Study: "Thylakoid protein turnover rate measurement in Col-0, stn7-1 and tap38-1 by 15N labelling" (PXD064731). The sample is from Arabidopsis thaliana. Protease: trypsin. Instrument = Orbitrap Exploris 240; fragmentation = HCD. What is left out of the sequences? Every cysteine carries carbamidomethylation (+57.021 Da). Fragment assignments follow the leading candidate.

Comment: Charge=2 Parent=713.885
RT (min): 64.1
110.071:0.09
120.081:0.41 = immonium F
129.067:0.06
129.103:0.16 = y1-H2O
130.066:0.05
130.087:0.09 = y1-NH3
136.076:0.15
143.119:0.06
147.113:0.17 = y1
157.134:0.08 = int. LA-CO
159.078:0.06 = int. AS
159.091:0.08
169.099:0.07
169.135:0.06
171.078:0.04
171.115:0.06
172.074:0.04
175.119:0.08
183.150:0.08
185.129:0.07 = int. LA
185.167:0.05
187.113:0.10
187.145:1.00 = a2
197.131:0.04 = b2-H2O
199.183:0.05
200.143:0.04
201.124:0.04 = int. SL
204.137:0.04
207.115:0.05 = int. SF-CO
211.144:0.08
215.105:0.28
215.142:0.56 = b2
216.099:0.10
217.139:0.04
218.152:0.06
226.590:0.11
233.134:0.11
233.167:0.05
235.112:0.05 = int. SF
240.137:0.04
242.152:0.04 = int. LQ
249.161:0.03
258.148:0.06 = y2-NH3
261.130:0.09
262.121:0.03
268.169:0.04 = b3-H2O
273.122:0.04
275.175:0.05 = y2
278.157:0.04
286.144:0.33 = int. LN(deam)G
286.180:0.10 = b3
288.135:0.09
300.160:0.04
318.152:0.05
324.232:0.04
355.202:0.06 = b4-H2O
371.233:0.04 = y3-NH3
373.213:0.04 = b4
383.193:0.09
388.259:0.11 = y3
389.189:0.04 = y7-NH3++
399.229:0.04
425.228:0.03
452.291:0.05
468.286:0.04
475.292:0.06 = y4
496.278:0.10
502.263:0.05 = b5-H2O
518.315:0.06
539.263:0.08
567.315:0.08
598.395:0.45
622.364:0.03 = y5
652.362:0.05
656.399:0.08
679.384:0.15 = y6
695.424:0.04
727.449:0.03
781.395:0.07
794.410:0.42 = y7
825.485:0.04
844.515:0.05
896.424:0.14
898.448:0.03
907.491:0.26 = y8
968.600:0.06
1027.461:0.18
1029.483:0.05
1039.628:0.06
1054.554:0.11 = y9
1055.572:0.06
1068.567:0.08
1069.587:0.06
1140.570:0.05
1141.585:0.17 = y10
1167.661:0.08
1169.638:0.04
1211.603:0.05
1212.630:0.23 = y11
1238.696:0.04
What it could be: {"TLASFLN(deam)GFSLQK": "99%"}
Modified residues: deamidation on N7
Formula: C66H103N15O20
Observed mass: 1425.755 Da
Stretches of unproven order: T1-L2